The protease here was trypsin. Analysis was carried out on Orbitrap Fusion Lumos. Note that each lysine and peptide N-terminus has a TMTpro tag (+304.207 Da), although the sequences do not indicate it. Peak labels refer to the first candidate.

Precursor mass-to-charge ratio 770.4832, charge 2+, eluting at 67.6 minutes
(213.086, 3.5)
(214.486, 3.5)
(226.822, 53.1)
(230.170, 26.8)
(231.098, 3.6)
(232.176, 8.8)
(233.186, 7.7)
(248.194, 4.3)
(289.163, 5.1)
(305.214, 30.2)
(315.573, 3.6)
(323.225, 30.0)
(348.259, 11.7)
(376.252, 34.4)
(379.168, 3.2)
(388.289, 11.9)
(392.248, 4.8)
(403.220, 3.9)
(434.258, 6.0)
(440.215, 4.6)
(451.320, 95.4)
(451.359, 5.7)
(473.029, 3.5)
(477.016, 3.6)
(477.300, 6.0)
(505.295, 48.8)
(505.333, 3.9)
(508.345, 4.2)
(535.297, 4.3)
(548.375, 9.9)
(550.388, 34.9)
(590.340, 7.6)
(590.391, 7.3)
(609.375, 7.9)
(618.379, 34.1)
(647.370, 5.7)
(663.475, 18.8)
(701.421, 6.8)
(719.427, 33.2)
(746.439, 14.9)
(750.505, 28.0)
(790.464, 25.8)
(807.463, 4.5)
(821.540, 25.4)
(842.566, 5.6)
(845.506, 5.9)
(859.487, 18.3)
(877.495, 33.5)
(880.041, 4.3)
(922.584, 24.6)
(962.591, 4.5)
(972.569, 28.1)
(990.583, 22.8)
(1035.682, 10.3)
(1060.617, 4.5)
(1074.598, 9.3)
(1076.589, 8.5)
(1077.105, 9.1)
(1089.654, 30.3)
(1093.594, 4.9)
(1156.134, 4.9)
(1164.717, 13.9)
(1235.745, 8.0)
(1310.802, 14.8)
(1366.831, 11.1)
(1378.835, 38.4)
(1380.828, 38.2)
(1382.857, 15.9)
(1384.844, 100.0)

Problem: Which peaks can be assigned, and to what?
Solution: 305.214: whole tag | 348.259: a1 | 376.252: b1 | 451.320: y1 | 477.300: a2 | 505.295: b2 | 550.388: y2 | 618.379: b3 | 663.475: y3 | 701.421: b4-H2O | 719.427: b4 | 750.505: y4 | 790.464: b5 | 821.540: y5 | 859.487: b6-H2O | 877.495: b6 | 922.584: y6 | 962.591: a7 | 972.569: b7-H2O | 990.583: b7 | 1035.682: y7 | 1089.654: b8 | 1164.717: y8

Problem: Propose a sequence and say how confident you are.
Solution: AEITASLVK 99%

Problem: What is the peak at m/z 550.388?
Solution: m/z 550.388, ion y2, the last 2 residues (VK), charge 1+.

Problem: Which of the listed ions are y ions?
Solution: y1, y2, y3, y4, y5, y6, y7 and y8.

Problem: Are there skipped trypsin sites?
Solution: No missed sites.